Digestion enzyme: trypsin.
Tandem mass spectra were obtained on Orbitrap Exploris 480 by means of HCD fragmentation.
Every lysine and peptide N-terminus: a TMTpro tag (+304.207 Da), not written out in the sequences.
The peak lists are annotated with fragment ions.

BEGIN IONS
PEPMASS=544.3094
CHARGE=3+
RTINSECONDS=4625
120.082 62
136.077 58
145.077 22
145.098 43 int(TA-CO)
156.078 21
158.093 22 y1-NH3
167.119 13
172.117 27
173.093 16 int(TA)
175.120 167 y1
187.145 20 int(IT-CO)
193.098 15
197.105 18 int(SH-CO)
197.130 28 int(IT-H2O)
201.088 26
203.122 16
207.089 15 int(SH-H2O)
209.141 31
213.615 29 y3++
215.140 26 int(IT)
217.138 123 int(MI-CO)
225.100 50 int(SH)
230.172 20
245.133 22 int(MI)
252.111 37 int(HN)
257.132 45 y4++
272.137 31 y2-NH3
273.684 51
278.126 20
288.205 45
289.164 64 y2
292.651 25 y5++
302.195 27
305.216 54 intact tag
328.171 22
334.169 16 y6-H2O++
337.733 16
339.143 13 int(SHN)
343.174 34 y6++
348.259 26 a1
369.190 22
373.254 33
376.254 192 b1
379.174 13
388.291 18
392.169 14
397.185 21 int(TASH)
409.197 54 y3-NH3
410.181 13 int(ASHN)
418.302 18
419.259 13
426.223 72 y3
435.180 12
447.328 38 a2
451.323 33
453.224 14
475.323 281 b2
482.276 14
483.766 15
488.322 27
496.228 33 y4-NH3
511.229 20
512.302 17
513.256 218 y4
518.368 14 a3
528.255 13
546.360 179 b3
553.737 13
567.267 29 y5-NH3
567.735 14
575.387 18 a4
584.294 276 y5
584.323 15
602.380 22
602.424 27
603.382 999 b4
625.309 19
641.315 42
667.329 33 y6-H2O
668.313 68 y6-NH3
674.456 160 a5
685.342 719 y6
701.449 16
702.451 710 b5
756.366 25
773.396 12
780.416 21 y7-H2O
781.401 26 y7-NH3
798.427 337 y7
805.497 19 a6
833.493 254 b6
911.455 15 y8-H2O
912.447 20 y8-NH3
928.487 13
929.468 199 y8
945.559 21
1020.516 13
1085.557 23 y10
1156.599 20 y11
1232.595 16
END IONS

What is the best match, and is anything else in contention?
* AVAGVMITASHNR: 0.99

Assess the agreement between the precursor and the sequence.
We calculate m/z 544.3055, so the error is +7.2 ppm.